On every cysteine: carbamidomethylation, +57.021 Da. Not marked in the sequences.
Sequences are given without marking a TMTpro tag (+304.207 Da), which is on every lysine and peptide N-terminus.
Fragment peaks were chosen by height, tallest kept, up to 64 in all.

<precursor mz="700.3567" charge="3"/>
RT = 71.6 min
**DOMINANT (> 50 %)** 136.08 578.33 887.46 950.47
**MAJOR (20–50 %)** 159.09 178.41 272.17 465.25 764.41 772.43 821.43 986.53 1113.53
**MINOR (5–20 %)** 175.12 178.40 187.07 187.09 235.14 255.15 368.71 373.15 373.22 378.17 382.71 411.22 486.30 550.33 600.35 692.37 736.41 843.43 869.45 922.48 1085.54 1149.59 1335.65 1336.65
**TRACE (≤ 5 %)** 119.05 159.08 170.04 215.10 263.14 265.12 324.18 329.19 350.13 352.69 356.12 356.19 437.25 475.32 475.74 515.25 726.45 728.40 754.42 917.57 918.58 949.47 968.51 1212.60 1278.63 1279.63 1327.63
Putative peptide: CLWGEYVDATNLTPR 0.99
PTMs: only the fixed ones
Elemental formula: C87[13C]7H144N22[15N]2O28S
Theoretical neutral mass: 2098.0478 Da
Error: +0.2 ppm
Share of listed intensity explained: 85%
Cleavages seen: 13 of 14
Protein match: Beta-hexosaminidase subunit beta (HEXB, P07686)
Location: 487-501
Protein's organism: Homo sapiens
Neutral mass: 2098.048 Da
Cleavage: one end was not made by the enzyme
Fragment assignments: immonium Y 136.08, internal-GE-28 159.08, immonium W 159.09, y1 175.12, internal-GE 187.07, internal-VD 215.10, y4-17(2+) 235.14, y2-17 255.15, internal-YV 263.14, y2 272.17, internal-GEY 350.13, y3-17 356.19, internal-WGE 373.15, y3 373.22, internal-YVD 378.17, a1 437.25, b1 465.25, y4 486.30, a2 550.33, b2 578.33, y5 600.35, a3 736.41, y7-18 754.42, b3 764.41, y7 772.43, b4 821.43, y8-18 869.45, y8 887.46, a5 922.48, b5 950.47, y9-18 968.51, y9 986.53, a6 1085.54, b6 1113.53, y10 1149.59, b7 1212.60, y11 1278.63, y11 13C 1279.63, b8 1327.63, y12 1335.65, y12 13C 1336.65

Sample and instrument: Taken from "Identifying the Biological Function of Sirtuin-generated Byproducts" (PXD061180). The analysed material came from Homo sapiens. Sample details: strain: HCT116; material: cell lysate; extract: soluble fraction after 48-58 °C heat gradient; multiplexed treatments: water control, O-acetyl-ADP-ribose, ADP-ribose, nicotinamide, NAD, AMP (1 mM each). Proteolytic enzyme: trypsin. Run on Orbitrap Fusion Lumos, fragmented with HCD.